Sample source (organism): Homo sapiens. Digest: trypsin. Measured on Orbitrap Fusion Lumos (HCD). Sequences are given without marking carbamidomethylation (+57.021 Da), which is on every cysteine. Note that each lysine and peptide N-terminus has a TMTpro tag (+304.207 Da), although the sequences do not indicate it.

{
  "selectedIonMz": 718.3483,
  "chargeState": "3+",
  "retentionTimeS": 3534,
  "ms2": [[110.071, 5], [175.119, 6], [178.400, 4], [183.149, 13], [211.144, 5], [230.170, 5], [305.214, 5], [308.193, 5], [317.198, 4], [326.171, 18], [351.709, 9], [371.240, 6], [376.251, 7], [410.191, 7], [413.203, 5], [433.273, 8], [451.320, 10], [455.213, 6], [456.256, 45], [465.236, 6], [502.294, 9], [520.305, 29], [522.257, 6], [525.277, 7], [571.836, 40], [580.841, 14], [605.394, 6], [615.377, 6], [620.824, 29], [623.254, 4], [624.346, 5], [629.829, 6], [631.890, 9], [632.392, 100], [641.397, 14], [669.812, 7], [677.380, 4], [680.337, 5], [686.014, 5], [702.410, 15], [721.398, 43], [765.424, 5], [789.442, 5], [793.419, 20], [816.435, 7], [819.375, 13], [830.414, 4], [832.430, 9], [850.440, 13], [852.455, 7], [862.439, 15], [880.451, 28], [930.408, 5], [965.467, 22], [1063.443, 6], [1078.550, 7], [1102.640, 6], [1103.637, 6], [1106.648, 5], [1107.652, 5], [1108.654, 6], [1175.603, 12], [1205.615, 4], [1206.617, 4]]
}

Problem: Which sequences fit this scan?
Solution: AGSLCSPLDEPVS(ph)PPSR, probability 0.99

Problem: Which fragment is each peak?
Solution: y1 175.119, y4 456.256, y5 623.254, y7 819.375, y7^2+ 410.191, y9 1063.443, b1 376.251, b2 433.273, b3 520.305, b5 793.419, b6 880.451, b9 1205.615, y5-H3PO4 525.277, y6-H3PO4 624.346, y7-H3PO4 721.398, y8-H3PO4 850.440, y8-H2O 930.408, y9-H3PO4 965.467, y10-H3PO4 1078.550, y11-H3PO4 1175.603, b3-H2O 502.294, b4-H2O 615.377, b6-H2O 862.439, a5 765.424, a6 852.455, internal-PL-CO 183.149, internal-PL 211.144, internal-PLD 326.171, internal-SPLD 413.203, internal-PLDE 455.213, intact tag 305.214, b9 M+1 1206.617

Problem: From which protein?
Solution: Phosphoinositide 3-kinase regulatory subunit 5 (PIK3R5, Q8WYR1), residues 456 to 472.

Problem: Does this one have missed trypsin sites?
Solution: None.